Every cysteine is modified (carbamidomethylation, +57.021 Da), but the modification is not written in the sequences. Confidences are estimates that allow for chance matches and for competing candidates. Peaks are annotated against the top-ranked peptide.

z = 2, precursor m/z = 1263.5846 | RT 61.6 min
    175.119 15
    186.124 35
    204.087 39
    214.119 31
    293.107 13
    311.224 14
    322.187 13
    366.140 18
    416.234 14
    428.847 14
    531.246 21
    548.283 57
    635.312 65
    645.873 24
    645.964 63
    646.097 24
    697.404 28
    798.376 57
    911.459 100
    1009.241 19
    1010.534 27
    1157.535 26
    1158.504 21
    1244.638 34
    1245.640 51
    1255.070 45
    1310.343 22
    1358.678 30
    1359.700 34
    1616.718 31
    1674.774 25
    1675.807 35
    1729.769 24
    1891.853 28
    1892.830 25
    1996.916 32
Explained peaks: [(175.119, "y1 +R"), (322.187, "y2 +F"), (548.283, "y4 +PE"), (635.312, "y5 +S"), (798.376, "y6 +Y"), (911.459, "y7 +L"), (1010.534, "y8 +V"), (1244.638, "y10 +PH"), (1358.678, "y11 +N"), (1674.774, "y15"), (214.119, "b2 +NV"), (531.246, "b5 +TES"), (1891.853, "b18"), (186.124, "a2"), (1255.070, "precursor-17^2+"), (1245.640, "y10 isotope")]
Potential peptides:
* NVTESSSFSGGDNPHVLYSPEFR 0.99
Precursor mass error: +3.5 ppm
Matched intensity: 55%
Bonds covered: 12 of 22
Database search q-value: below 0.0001
Protein: Myelin-associated glycoprotein (Mag, P20917)
Species: Mus musculus

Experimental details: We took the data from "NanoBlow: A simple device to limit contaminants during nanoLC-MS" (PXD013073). The origin of the sample is Mus musculus. Experimental condition: material: brain tryptic digest; dose: 100 ng peptide injected. The peptides result from digestion with trypsin. Instrument: Q Exactive, HCD.